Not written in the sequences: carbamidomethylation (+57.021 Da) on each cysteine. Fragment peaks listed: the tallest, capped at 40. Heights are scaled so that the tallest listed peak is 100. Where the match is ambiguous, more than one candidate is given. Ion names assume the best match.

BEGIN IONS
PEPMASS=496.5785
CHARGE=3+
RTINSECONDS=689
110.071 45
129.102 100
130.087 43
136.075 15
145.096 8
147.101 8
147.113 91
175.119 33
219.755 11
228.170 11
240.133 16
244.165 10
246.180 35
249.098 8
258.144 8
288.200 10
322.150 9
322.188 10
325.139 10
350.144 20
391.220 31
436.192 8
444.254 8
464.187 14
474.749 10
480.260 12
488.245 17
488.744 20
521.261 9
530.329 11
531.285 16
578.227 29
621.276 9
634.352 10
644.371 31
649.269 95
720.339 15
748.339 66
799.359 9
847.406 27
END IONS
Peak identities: none
Peptide: no peptide assigned

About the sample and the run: The analysed material came from Homo sapiens. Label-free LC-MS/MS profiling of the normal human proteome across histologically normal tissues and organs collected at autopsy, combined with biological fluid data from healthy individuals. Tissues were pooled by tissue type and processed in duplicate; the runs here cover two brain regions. Recorded for this sample: material: frontal cortex; clinical group: normal. The peptides come from proteins digested with trypsin. Fragment spectra were generated by HCD and measured on Q Exactive HF.